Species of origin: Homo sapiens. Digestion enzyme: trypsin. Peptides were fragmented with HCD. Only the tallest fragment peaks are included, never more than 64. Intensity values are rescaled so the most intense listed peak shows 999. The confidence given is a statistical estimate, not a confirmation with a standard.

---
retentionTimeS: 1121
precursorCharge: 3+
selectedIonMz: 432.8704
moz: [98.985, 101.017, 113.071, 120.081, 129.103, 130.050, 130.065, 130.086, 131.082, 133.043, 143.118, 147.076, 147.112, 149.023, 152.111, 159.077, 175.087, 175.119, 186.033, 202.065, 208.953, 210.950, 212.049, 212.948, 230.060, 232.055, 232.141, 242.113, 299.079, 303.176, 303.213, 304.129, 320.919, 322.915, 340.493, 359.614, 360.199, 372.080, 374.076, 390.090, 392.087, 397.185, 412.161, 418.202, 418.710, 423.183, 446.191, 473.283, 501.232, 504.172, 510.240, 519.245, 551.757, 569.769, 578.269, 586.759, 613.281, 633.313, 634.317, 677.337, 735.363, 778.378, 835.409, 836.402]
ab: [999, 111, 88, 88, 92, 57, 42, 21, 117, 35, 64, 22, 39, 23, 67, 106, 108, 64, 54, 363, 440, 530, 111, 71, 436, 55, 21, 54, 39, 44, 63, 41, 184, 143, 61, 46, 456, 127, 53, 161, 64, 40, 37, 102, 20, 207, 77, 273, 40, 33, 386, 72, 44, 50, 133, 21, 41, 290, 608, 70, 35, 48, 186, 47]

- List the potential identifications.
  ASTW[Oxidation]GTVC[Carbamidomethyl]DRK [very likely, 90%]

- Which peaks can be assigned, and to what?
  510.24 -> y8-H2O++, 835.41 -> y7, 578.27 -> y4, 131.08 -> a2, 159.08 -> b2, 418.20 -> y7++, 129.10 -> y1-H2O, 519.25 -> y8++, 677.34 -> y5, 152.11 -> y2++, 303.21 -> y2, 242.11 -> b3-H2O, 569.77 -> y9++, 778.38 -> y6, 613.28 -> y10++, 147.11 -> y1, 133.04 -> imm C(cam), 130.09 -> y1-NH3

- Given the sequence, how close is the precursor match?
  That is an error of -2.7 ppm, since the calculated m/z is 432.8716.

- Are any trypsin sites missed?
  The chain stayed uncut after R10, which makes 1.

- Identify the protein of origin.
  Lysyl oxidase homolog 3 (LOXL3, P58215), residues 325 to 335.